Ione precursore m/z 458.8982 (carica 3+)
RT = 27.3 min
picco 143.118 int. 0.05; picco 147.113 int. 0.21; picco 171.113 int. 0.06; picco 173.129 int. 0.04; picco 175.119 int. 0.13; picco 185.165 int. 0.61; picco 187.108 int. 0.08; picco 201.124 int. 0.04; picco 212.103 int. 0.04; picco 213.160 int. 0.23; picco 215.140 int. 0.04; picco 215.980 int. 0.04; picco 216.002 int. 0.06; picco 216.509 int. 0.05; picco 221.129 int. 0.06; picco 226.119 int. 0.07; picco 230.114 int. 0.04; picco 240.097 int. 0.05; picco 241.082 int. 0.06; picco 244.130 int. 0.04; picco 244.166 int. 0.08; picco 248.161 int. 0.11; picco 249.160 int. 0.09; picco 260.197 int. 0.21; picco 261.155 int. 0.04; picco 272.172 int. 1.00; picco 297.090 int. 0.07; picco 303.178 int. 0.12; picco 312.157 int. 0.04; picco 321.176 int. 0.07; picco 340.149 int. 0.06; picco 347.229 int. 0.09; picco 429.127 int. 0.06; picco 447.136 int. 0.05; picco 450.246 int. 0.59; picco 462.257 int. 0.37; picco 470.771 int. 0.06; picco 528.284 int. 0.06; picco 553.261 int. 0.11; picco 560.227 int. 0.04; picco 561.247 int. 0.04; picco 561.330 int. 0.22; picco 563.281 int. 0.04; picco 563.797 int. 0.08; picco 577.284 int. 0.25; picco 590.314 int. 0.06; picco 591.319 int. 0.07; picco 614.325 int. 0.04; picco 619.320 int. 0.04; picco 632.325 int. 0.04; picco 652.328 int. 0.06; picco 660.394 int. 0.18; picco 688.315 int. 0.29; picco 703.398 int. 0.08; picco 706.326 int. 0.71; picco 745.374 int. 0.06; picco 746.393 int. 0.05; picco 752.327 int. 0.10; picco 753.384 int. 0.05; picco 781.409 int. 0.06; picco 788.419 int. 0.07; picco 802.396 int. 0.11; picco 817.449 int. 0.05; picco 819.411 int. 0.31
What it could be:
  M[Oxidation]TADGRLPVDQR	0.90
Calculated mass: 1373.6721 Da; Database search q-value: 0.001; Protein match: Mitochondrial 2-oxoglutarate/malate carrier protein (SLC25A11, P22292); Neutral mass: 1373.673 Da
Peak labels:
picco 143.118 int. 0.05 "?"; picco 147.113 int. 0.21 "?"; picco 171.113 int. 0.06 "?"; picco 173.129 int. 0.04 "?"; picco 175.119 int. 0.13 "y1"; picco 185.165 int. 0.61 "?"; picco 187.108 int. 0.08 "?"; picco 201.124 int. 0.04 "?"; picco 212.103 int. 0.04 "?"; picco 213.160 int. 0.23 "?"; picco 215.140 int. 0.04 "?"; picco 215.980 int. 0.04 "?"; picco 216.002 int. 0.06 "?"; picco 216.509 int. 0.05 "?"; picco 221.129 int. 0.06 "?"; picco 226.119 int. 0.07 "?"; picco 230.114 int. 0.04 "?"; picco 240.097 int. 0.05 "?"; picco 241.082 int. 0.06 "?"; picco 244.130 int. 0.04 "?"; picco 244.166 int. 0.08 "?"; picco 248.161 int. 0.11 "?"; picco 249.160 int. 0.09 "?"; picco 260.197 int. 0.21 "?"; picco 261.155 int. 0.04 "?"; picco 272.172 int. 1.00 "?"; picco 297.090 int. 0.07 "?"; picco 303.178 int. 0.12 "y2"; picco 312.157 int. 0.04 "?"; picco 321.176 int. 0.07 "?"; picco 340.149 int. 0.06 "?"; picco 347.229 int. 0.09 "?"; picco 429.127 int. 0.06 "?"; picco 447.136 int. 0.05 "?"; picco 450.246 int. 0.59 "?"; picco 462.257 int. 0.37 "y8-NH3^2"; picco 470.771 int. 0.06 "y8^2"; picco 528.284 int. 0.06 "y9^2"; picco 553.261 int. 0.11 "?"; picco 560.227 int. 0.04 "?"; picco 561.247 int. 0.04 "?"; picco 561.330 int. 0.22 "?"; picco 563.281 int. 0.04 "?"; picco 563.797 int. 0.08 "y10^2"; picco 577.284 int. 0.25 "?"; picco 590.314 int. 0.06 "?"; picco 591.319 int. 0.07 "?"; picco 614.325 int. 0.04 "y5"; picco 619.320 int. 0.04 "?"; picco 632.325 int. 0.04 "?"; picco 652.328 int. 0.06 "?"; picco 660.394 int. 0.18 "?"; picco 688.315 int. 0.29 "?"; picco 703.398 int. 0.08 "?"; picco 706.326 int. 0.71 "?"; picco 745.374 int. 0.06 "?"; picco 746.393 int. 0.05 "?"; picco 752.327 int. 0.10 "?"; picco 753.384 int. 0.05 "?"; picco 781.409 int. 0.06 "?"; picco 788.419 int. 0.07 "?"; picco 802.396 int. 0.11 "?"; picco 817.449 int. 0.05 "?"; picco 819.411 int. 0.31 "?"

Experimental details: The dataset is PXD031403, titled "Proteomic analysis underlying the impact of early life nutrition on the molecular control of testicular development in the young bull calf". Material from Bos taurus was analysed. Conditions of this sample: material: testes parenchyma. Proteins were cut into peptides with trypsin. The instrument was Q Exactive, and the fragmentation method was HCD.